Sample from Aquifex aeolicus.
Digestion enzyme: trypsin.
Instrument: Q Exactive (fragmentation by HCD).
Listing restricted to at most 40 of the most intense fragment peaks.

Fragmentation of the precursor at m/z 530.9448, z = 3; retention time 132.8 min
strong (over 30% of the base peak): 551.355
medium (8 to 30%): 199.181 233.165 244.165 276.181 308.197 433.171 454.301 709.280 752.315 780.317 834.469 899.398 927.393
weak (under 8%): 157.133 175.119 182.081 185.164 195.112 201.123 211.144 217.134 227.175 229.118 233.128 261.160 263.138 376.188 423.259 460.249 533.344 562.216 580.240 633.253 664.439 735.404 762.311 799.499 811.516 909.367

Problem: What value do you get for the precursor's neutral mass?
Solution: Multiplying (m/z − 1.00728) by 3 gives a neutral mass of 1589.813 Da.

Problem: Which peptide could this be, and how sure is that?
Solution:
1) FPYGDEAFIPPLPK: very strong

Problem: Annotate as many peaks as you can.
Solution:
mz,ion
244.165,y2
454.301,y4
551.355,y5
276.181,y5^2
664.439,y6
580.240,b5
709.280,b6
780.317,b7
927.393,b8
762.311,b7-H2O
909.367,b8-H2O
217.134,a2
899.398,a8
195.112,internal-PP
211.144,internal-IP
233.165,internal-FI-CO
261.160,internal-FI
308.197,internal-IPP
433.171,internal-PYGD
562.216,internal-PYGDE
633.253,internal-PYGDEA